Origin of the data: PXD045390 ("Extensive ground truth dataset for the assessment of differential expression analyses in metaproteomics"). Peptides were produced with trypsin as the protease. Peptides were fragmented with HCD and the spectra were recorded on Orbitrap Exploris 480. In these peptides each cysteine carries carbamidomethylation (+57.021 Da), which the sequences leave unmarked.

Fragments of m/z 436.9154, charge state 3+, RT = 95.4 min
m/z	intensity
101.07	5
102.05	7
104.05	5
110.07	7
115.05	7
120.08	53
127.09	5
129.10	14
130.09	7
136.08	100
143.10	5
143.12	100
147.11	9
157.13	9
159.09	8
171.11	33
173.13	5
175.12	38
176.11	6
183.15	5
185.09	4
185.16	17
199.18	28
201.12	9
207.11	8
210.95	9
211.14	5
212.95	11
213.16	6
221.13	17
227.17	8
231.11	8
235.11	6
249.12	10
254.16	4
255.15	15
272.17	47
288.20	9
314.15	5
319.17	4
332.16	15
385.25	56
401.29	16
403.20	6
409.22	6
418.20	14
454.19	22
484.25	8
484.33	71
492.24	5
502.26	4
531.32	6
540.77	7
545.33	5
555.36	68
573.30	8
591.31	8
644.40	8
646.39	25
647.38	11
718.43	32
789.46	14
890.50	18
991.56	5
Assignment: AVFTTAYAVIPR, 99%
PTMs: none; Calculated mass: 1307.7238 Da; Matched intensity: 69%; Cleavages seen: 10 of 11; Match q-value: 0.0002; Precursor neutral mass: 1307.724 Da; Residues the ladder does not order: A1-V2
Labelled peaks: imm F 120.08, imm Y 136.08, a2 143.12, b2 171.11, y1 175.12, int. IP-CO 183.15, int. VI-CO 185.16, int. AY-CO 207.11, int. IP 211.14, int. VI 213.16, int. FT-CO 221.13, int. FT-H2O 231.11, int. AY 235.11, int. FT 249.12, y2-NH3 255.15, y2 272.17, y3 385.25, y4 484.33, b5-H2O 502.26, y5 555.36, b6-H2O 573.30, b6 591.31, y6 718.43, y7 789.46, y8 890.50, y9 991.56